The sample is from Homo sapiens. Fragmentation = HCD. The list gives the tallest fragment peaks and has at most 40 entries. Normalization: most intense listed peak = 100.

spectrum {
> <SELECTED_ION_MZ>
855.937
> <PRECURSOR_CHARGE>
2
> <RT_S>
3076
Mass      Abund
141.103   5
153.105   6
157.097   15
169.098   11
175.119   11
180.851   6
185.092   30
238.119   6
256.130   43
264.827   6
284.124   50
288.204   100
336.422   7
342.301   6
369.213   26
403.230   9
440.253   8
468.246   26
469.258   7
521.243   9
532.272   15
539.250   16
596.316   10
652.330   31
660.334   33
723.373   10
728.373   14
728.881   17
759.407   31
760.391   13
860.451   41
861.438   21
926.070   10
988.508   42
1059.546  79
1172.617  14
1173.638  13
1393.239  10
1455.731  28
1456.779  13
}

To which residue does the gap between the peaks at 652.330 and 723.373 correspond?
A residue mass of 71.037, that of alanine (A), matches the observed gap of 71.043.

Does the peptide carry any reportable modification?
Negative.

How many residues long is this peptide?
16 amino acid residues.

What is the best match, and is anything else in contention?
SPAPADIAQTVQEDLR
Est. probability: 99%

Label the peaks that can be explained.
internal-PA-28	141.103
a2	157.097
internal-PA	169.098
y1	175.119
b2	185.092
b3-18	238.119
b3	256.130
internal-PAD	284.124
y2	288.204
y3	403.230
internal-PADIA	468.246
b6-18	521.243
y4	532.272
b6	539.250
b7	652.330
y5	660.334
b8	723.373
y13^2	728.373
y13^2+i	728.881
y6	759.407
y7	860.451
y8	988.508
y9	1059.546
y10	1172.617
y13	1455.731